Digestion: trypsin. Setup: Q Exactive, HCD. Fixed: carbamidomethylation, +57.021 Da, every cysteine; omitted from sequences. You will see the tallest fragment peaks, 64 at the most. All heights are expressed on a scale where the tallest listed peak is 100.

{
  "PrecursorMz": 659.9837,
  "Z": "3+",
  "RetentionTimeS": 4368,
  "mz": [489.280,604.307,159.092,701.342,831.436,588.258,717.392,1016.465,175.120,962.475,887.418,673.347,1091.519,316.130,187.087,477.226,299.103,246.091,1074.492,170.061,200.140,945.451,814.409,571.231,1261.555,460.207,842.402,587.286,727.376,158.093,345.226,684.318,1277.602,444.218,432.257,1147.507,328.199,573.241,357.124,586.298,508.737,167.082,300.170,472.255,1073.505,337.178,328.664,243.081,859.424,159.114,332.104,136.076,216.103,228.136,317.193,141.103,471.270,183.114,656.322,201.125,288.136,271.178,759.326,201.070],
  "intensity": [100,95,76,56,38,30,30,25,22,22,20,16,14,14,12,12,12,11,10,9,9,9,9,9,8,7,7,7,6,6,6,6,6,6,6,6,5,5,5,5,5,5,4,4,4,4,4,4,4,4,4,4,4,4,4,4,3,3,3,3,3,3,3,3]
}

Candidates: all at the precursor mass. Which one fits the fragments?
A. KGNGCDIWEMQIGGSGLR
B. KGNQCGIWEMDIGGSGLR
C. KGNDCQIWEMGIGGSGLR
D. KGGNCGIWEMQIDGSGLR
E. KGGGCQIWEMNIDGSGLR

The answer is E. The number of matched b and y ions is 5 for A, 6 for B, 5 for C, 7 for D and 19 for E.

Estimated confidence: firm
Peak labels: 158.093 = y1-NH3, 159.092 = immonium W, 175.120 = y1, 200.140 = int. NI-CO, 228.136 = int. NI, 246.091 = int. MN, 271.178 = y2-NH3, 288.136 = int. WE-CO, 300.170 = b4, 316.130 = int. WE, 328.199 = y3-NH3, 332.104 = int. GGGC, 345.226 = y3, 432.257 = y4, 444.218 = b8(2+), 471.270 = y5-H2O, 472.255 = y5-NH3, 489.280 = y5, 508.737 = b9(2+), 571.231 = b6-NH3, 586.298 = y6-H2O, 587.286 = y6-NH3, 588.258 = b6, 604.307 = y6, 673.347 = a7, 684.318 = b7-NH3, 701.342 = b7, 717.392 = y7, 814.409 = y8-NH3, 831.436 = y8, 859.424 = a8, 887.418 = b8, 945.451 = y9-NH3, 962.475 = y9, 1016.465 = b9, 1073.505 = y10-H2O, 1074.492 = y10-NH3, 1091.519 = y10, 1147.507 = b10, 1261.555 = b11, 1277.602 = y11